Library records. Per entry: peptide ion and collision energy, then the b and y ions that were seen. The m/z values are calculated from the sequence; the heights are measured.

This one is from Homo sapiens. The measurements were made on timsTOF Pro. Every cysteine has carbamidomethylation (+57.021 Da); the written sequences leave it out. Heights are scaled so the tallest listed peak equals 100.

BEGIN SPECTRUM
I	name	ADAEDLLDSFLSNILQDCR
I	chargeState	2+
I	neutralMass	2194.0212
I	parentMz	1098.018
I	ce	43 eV
• 258.108 — 81 = b3;
• 450.177 — 43 = y3;
• 502.178 — 48 = b5;
• 578.235 — 100 = y4;
• 615.262 — 27 = b6;
• 691.319 — 15 = y5;
• 728.346 — 52 = b7;
• 804.403 — 22 = y6;
• 843.373 — 86 = b8;
• 1005.478 — 36 = y8;
• 1077.474 — 16 = b10;
• 1118.562 — 41 = y9;
• 1265.631 — 38 = y10;
• 1277.590 — 32 = b12;
• 1352.663 — 14 = y11
END SPECTRUM

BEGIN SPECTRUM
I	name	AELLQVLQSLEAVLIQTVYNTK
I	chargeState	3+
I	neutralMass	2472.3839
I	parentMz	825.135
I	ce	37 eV
• 525.267 — 62 = y4;
• 555.314 — 100 = b5;
• 624.335 — 73 = y5;
• 725.383 — 69 = y6;
• 895.525 — 63 = b8;
• 966.525 — 68 = y8;
• 1079.609 — 54 = y9
END SPECTRUM

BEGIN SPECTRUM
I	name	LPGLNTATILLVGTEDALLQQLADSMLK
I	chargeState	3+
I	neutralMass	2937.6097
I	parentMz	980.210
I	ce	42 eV
• 260.197 — 62 = y2;
• 268.166 — 87 = b3;
• 389.212 — 63 = y7^2;
• 391.237 — 53 = y3;
• 478.269 — 66 = y4;
• 517.271 — 71 = y9^2;
• 573.813 — 75 = y10^2;
• 593.296 — 76 = y5;
• 596.340 — 22 = b6;
• 630.355 — 38 = y11^2;
• 664.333 — 82 = y6;
• 665.874 — 35 = y12^2;
• 667.377 — 46 = b7;
• 768.425 — 44 = b8;
• 777.417 — 76 = y7;
• 881.509 — 42 = b9;
• 905.476 — 68 = y8;
• 916.477 — 59 = y17^2;
• 973.019 — 50 = y18^2;
• 994.593 — 34 = b10;
• 1033.535 — 28 = y9;
• 1107.677 — 100 = b11;
• 1146.619 — 28 = y10;
• 1206.746 — 24 = b12;
• 1259.703 — 39 = y11;
• 1263.767 — 41 = b13;
• 1445.767 — 13 = y13;
• 1574.809 — 11 = y14
END SPECTRUM

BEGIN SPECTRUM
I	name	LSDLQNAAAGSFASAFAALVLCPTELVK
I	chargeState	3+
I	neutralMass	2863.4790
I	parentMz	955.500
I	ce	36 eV
• 316.150 — 80 = b3;
• 429.234 — 100 = b4;
• 686.408 — 50 = y6;
• 730.913 — 65 = y13^2;
• 742.373 — 46 = b7;
• 813.410 — 48 = b8;
• 846.439 — 49 = y7;
• 884.447 — 55 = b9;
• 959.523 — 49 = y8;
• 962.516 — 59 = y18^2;
• 1058.591 — 14 = y9;
• 1171.676 — 41 = y10
END SPECTRUM

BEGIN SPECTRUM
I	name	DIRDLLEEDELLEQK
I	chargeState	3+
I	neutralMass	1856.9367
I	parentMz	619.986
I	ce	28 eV
• 275.171 — 61 = y2;
• 363.711 — 45 = b6^2;
• 385.219 — 34 = b3;
• 404.214 — 29 = y3;
• 428.232 — 51 = b7^2;
• 437.729 — 53 = y7^2;
• 500.246 — 55 = b4;
• 502.251 — 64 = y8^2;
• 517.298 — 90 = y4;
• 566.772 — 32 = y9^2;
• 613.330 — 100 = b5;
• 614.788 — 87 = b10^2;
• 623.314 — 49 = y10^2;
• 630.382 — 76 = y5;
• 726.414 — 89 = b6;
• 759.425 — 27 = y6;
• 792.394 — 40 = b13^2;
• 855.457 — 54 = b7;
• 856.423 — 27 = b14^2;
• 874.452 — 90 = y7;
• 984.500 — 14 = b8;
• 1003.494 — 72 = y8;
• 1099.527 — 40 = b9;
• 1132.537 — 35 = y9;
• 1228.569 — 14 = b10
END SPECTRUM

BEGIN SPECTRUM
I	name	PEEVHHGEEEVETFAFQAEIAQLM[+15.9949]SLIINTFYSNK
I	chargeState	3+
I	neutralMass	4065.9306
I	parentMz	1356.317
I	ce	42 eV
• 348.188 — 100 = y3;
• 511.251 — 68 = y4;
• 592.273 — 58 = b5;
• 658.320 — 42 = y5;
• 759.367 — 49 = y6;
• 825.358 — 35 = b14^2;
• 844.440 — 36 = y14^2;
• 860.876 — 26 = b15^2;
• 873.410 — 53 = y7;
• 986.494 — 32 = y8;
• 998.440 — 46 = b17^2;
• 1033.958 — 51 = b18^2;
• 1098.479 — 59 = b19^2;
• 1099.578 — 32 = y9;
• 1100.570 — 25 = y19^2;
• 1155.021 — 66 = b20^2;
• 1173.481 — 26 = b10;
• 1190.540 — 27 = b21^2;
• 1212.662 — 4 = y10;
• 1272.549 — 10 = b11;
• 1299.694 — 38 = y11;
• 1311.111 — 35 = b23^2;
• 1446.730 — 12 = y12
END SPECTRUM

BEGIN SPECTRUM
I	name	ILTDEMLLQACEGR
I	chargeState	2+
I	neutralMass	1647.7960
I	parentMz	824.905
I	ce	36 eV
• 227.175 — 80 = b2;
• 328.223 — 67 = b3;
• 521.214 — 79 = y4;
• 592.251 — 100 = y5;
• 703.333 — 44 = b6;
• 720.309 — 45 = y6;
• 816.417 — 58 = b7;
• 833.393 — 58 = y7;
• 929.501 — 58 = b8;
• 946.477 — 40 = y8;
• 1077.518 — 40 = y9;
• 1321.588 — 22 = y11
END SPECTRUM

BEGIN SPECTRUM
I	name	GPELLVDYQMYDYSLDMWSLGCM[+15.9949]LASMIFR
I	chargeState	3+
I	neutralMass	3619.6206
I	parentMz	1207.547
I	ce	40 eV
• 322.187 — 51 = y2;
• 397.208 — 100 = b4;
• 435.271 — 46 = y3;
• 609.361 — 31 = b6;
• 653.344 — 31 = y5;
• 724.381 — 77 = y6;
• 837.465 — 36 = y7;
• 887.451 — 35 = b8;
• 1201.553 — 28 = y10;
• 1401.669 — 16 = y12
END SPECTRUM

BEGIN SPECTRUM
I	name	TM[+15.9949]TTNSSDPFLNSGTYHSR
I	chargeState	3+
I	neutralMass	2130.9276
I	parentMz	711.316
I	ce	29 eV
• 350.138 — 16 = b3;
• 451.186 — 55 = b4;
• 517.754 — 82 = y9^2;
• 562.273 — 57 = y4;
• 591.289 — 74 = y10^2;
• 639.815 — 95 = y11^2;
• 652.261 — 36 = b6;
• 663.321 — 37 = y5;
• 720.342 — 53 = y6;
• 740.844 — 55 = y13^2;
• 784.360 — 63 = y14^2;
• 807.374 — 80 = y7;
• 841.382 — 6 = y15^2;
• 854.320 — 37 = b8;
• 891.906 — 95 = y16^2;
• 921.417 — 40 = y8;
• 935.899 — 64 = b17^2;
• 942.430 — 78 = y17^2;
• 951.372 — 57 = b9;
• 1034.501 — 14 = y9;
• 1098.441 — 100 = b10;
• 1181.570 — 41 = y10;
• 1469.621 — 43 = b14
END SPECTRUM